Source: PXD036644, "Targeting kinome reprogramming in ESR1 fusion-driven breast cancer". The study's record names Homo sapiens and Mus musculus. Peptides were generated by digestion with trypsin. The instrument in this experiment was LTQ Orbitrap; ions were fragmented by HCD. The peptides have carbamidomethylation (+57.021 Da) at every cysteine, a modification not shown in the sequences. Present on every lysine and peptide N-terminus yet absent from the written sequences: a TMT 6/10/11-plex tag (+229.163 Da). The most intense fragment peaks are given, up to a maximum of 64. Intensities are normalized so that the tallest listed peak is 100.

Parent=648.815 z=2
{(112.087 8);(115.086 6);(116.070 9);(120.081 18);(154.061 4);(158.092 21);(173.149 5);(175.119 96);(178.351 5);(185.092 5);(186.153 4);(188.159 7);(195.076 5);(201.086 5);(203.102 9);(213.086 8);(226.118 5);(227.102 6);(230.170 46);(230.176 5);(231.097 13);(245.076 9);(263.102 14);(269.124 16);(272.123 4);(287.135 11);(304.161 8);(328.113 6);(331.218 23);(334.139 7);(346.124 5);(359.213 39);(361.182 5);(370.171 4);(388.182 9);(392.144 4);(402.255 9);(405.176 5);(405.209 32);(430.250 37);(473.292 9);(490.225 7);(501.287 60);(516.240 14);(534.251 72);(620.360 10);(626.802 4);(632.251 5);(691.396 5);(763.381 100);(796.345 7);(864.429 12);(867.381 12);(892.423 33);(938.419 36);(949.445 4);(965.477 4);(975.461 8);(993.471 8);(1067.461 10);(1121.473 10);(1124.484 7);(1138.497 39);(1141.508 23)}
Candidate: EAAFDETER
Reliability: 0.99
Chemical formula: C52[13C]4H86N13[15N]O21
Intensity explained: 79%
Bonds covered: 7 of 8
Protein: Antiviral innate immune response receptor RIG-I (Rigi, Q6Q899)
Location: 577-585
Taxon: Mus musculus
Stretches of unproven order: F4-D5
Peak assignments:
{(112.087 8) (imm(R-NH3));(115.086 6) (none);(116.070 9) (none);(120.081 18) (imm(F));(154.061 4) (none);(158.092 21) (y1-NH3);(173.149 5) (none);(175.119 96) (y1);(178.351 5) (none);(185.092 5) (none);(186.153 4) (none);(188.159 7) (none);(195.076 5) (none);(201.086 5) (none);(203.102 9) (int(ET-CO));(213.086 8) (int(ET-H2O));(226.118 5) (none);(227.102 6) (none);(230.170 46) (intact tag);(230.176 5) (none);(231.097 13) (int(ET));(245.076 9) (int(DE));(263.102 14) (int(FD));(269.124 16) (none);(272.123 4) (none);(287.135 11) (y2-NH3);(304.161 8) (y2);(328.113 6) (int(DET-H2O));(331.218 23) (a1);(334.139 7) (int(AFD));(346.124 5) (int(DET));(359.213 39) (b1);(361.182 5) (none);(370.171 4) (none);(388.182 9) (y3-NH3);(392.144 4) (int(FDE));(402.255 9) (a2);(405.176 5) (int(AAFD));(405.209 32) (y3);(430.250 37) (b2);(473.292 9) (a3);(490.225 7) (none);(501.287 60) (b3);(516.240 14) (y4-H2O);(534.251 72) (y4);(620.360 10) (none);(626.802 4) (none);(632.251 5) (y5-NH3);(691.396 5) (none);(763.381 100) (b5);(796.345 7) (y6);(864.429 12) (a6);(867.381 12) (y7);(892.423 33) (b6);(938.419 36) (y8);(949.445 4) (none);(965.477 4) (a7);(975.461 8) (b7-H2O);(993.471 8) (b7);(1067.461 10) (none);(1121.473 10) (none);(1124.484 7) (none);(1138.497 39) (none);(1141.508 23) (none)}